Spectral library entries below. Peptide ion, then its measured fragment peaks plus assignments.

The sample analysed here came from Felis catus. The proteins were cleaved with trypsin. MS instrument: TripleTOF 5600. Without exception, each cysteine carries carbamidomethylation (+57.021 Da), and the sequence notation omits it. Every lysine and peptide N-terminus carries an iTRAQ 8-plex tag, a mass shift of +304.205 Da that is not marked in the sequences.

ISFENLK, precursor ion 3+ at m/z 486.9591
102.053 68 E immonium
110.071 99
129.101 66
130.084 53
133.086 71
136.075 155
139.087 183
141.092 171
143.102 284
143.112 132
145.105 351
147.109 155
149.115 152
157.094 183
159.090 57
159.104 93
161.108 62
162.092 96
163.110 68
185.089 77
188.149 53
201.103 57
201.180 530
203.184 227
205.189 199
207.112 219
215.119 95
219.193 302
221.193 123
223.200 117
226.081 70
233.128 58
235.105 75
249.124 69
304.220 119
305.209 609 whole tag
390.298 164 a1
417.304 57
418.268 140
418.295 993 b1
435.259 59
451.284 58
451.317 999 y1
452.274 126
501.325 53
505.325 205 b2
548.368 571
564.388 66
565.333 190
634.389 83 b3-H2O
645.378 60
652.392 79 b3
661.406 66 y3-NH3
679.378 61
732.461 81
762.404 55
780.403 59
780.425 55
781.425 106
781.448 108 b4
790.466 55 y4-NH3
895.482 101 b5
895.519 55
996.506 113
Probability correct: 99%

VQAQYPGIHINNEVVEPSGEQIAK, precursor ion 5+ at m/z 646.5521
101.073 105
110.073 347 H immonium
136.077 463 Y immonium
139.089 132
141.095 94
143.107 198
145.107 184
147.111 99
149.117 96
157.098 171 int(PS-CO)
167.082 87 int(PS-H2O)
183.149 84
185.093 141 int(PS)
187.071 99 int(GE)
200.106 90
201.184 385
203.185 179
205.191 207
209.094 97
219.195 242
221.197 131
223.158 83
223.202 136
224.104 133 int(PSG-H2O)
229.122 95
242.114 94 int(PSG)
251.151 97 int(IH)
274.104 126 int(SGE)
304.227 79
305.210 313 whole tag
315.133 82
343.167 108
371.156 271 int(EPSG)
376.287 97 a1
377.232 96
404.277 999 b1
405.226 164 int(PGIH)
434.255 86
451.314 697 y1
475.309 86
499.202 141
499.224 126
518.316 91
522.352 982 y2
532.337 676 b2
547.340 126
548.367 106
603.373 281 b3
608.278 86
635.436 206 y3
731.432 631 b4
746.394 92
847.447 163
875.425 272
875.456 108
894.471 122
894.499 186 b5
974.503 83
1048.569 78 b7
1161.624 88
1161.650 115 b8
1298.710 90 b9
1768.921 212 b13
1867.992 81 b14
Probability correct: 99%